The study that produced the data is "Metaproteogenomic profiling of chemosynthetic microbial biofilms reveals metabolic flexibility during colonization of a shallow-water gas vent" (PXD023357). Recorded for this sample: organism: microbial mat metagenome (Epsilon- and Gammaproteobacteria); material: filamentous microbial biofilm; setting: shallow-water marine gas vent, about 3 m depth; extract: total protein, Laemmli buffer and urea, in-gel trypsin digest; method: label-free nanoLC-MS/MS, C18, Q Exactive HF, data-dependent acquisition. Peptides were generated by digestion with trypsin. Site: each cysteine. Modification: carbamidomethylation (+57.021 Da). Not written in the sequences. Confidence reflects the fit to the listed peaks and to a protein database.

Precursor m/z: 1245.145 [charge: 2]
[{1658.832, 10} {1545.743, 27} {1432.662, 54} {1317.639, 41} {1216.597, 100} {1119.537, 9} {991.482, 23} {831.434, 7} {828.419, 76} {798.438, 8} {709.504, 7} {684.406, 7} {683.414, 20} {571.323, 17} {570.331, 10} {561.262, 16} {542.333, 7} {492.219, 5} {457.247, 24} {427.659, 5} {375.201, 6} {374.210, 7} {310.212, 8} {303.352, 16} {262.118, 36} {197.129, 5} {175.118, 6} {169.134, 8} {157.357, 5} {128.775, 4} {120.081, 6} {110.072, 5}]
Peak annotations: 1216.597 [y12+], 828.419 [y8+], 1432.662 [y14+], 1317.639 [y13+], 262.118 [b2+], 1545.743 [y15+], 457.247 [PVLM(+15.99) internal], 991.482 [y9+], 683.414 [PVLM(+15.99)LI internal], 571.323 [b5+], 561.262 [y5+], 1658.832 [y16+], 570.331 [PVLM(+15.99)L internal], 1119.537 [y11+], 310.212 [IPV internal], 169.134 [PV-CO internal], 831.434 [b7+], 684.406 [b6+], 374.210 [LM(+15.99)L internal], 375.201 [b3+], 175.118 [y1+], 120.081 [F immonium], 197.129 [PV internal]
ID: FNIPVLM(+15.99)LIDTPGAYPGLGAEER
Reliability: 99%
PTMs: oxidation on M7
Molecular formula: C113H177N27O34S
Intensity explained: 90%
Backbone bonds with an ion: 14 of 22
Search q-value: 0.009
Measured neutral mass: 2488.275 Da
Order taken from the database: F1-N2, P4-V5, G13-A14, P16-L18, G19-E22